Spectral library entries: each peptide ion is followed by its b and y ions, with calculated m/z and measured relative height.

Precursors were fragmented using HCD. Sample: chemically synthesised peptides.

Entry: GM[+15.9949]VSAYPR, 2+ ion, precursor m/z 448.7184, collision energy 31
(175.12,7) (y1)
(205.06,85) (b2)
(253.64,1) (y4++)
(272.17,14) (y2)
(297.16,1) (y5++)
(304.13,7) (b3)
(346.69,1) (y6++)
(391.16,2) (b4)
(420.21,2) (y7++)
(435.24,14) (y3)
(506.27,28) (y4)
(593.30,100) (y5)
(625.27,1) (b6)
(692.37,93) (y6)
(722.32,1) (b7)

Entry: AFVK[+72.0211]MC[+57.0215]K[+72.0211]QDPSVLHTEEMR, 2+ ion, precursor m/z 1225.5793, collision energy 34
(175.12,5) (y1)
(219.11,14) (b2)
(306.16,10) (y2)
(318.18,5) (b3)
(435.20,5) (y3)
(518.30,11) (b4)
(564.24,6) (y4)
(649.34,5) (b5)
(665.29,13) (y5)
(802.35,23) (y6)
(915.44,20) (y7)
(943.96,20) (b15++)
(1014.50,2) (y8)
(1101.54,4) (y9)
(1190.06,3) (y18++)
(1198.59,100) (y10)
(1313.62,14) (y11)
(1441.67,10) (y12)
(1641.79,7) (y13)

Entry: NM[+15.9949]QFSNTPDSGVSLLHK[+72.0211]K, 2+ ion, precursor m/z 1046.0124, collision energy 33
(147.11,29) (y1)
(262.09,40) (b2)
(347.23,42) (y2)
(484.29,32) (y3)
(1040.61,46) (y9)
(1252.69,100) (y11)
(1353.74,45) (y12)
(1554.81,61) (y14)

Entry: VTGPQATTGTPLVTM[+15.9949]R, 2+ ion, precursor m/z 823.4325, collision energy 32
(175.12,100) (y1)
(201.12,23) (b2)
(258.14,14) (b3)
(322.15,6) (y2)
(423.20,28) (y3)
(483.26,6) (b5)
(522.27,15) (y4)
(554.29,24) (b6)
(655.34,7) (b7)
(694.86,56) (y13++)
(723.37,11) (y14++)
(732.41,98) (y6)
(756.39,1) (b8)
(813.41,3) (b9)
(833.45,24) (y7)
(890.48,93) (y8)
(914.46,4) (b10)
(991.52,92) (y9)
(1011.51,4) (b11)
(1092.57,86) (y10)
(1163.61,46) (y11)
(1223.66,3) (b13)
(1324.71,6) (b14)
(1445.74,12) (y14)
(1546.79,2) (y15)

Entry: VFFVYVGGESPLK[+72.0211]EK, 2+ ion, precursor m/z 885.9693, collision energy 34
(147.11,26) (y1)
(247.14,100) (b2)
(276.16,8) (y2)
(394.21,72) (b3)
(476.27,26) (y3)
(493.28,9) (b4)
(686.41,42) (y5)
(773.44,26) (y6)
(869.46,6) (b8)
(902.48,6) (y7)
(959.50,21) (y8)
(998.50,8) (b9)
(1016.53,98) (y9)
(1115.59,36) (y10)
(1278.66,34) (y11)
(1377.73,9) (y12)
(1524.79,7) (y13)